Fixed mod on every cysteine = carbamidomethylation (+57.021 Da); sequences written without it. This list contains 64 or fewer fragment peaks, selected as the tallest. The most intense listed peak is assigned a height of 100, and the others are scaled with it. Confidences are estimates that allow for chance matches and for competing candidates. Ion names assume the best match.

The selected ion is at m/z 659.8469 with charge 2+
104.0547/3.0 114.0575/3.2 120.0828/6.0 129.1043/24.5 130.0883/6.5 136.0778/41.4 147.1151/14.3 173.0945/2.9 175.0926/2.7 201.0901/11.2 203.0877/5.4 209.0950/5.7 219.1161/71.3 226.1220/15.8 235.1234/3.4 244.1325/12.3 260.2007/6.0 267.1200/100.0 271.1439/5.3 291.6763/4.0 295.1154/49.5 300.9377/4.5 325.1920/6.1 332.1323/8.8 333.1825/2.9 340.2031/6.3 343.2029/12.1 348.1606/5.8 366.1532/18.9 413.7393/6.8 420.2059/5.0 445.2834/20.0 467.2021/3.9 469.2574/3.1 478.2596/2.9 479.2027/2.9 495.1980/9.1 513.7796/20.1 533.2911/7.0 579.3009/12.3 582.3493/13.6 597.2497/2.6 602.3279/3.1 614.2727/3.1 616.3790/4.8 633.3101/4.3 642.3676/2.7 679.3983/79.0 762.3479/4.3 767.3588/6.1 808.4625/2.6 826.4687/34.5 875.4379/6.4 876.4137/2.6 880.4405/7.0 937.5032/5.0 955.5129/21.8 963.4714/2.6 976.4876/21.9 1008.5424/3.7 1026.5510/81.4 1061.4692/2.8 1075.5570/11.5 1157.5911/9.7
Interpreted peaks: {"y_1-H2O": 129.1043, "y_1-NH3": 130.0883, "y_1": 147.1151, "b_2-H2O": 226.1220, "b_2": 244.1325, "b_3-H2O": 325.1920, "y_3": 333.1825, "b_3": 343.2029, "y_10++": 602.3279, "y_5": 633.3101, "y_6": 762.3479, "y_7": 875.4379, "y_8": 976.4876, "y_9": 1075.5570}
Potential peptides: {"DKVTLENWGEK": "high"}
PTMs: none | Formula: C58H91N15O20 | Monoisotopic mass: 1317.6565 Da | Error: +17.3 ppm | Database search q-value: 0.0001 | Measured neutral mass: 1317.679 Da | Residues whose order the peaks leave open: N7-W8, G9-E10
Probable co-eluting peptide: YMAEFPHGQLK, charge 2, m/z 660.83; its peaks: y_2 260.2007, b_2 295.1154, b_3 366.1532, y_4 445.2834, b_4 495.1980, y_6 679.3983, y_7 826.4687, y_8 955.5129, y_9 1026.5510, b_9 1061.4692, y_10 1157.5911

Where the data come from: Sample details: material: bacterial cells; medium: meat simulation medium; time: exponential growth phase. The sample was digested using trypsin. Which instrument and fragmentation? Q Exactive HF-X and HCD.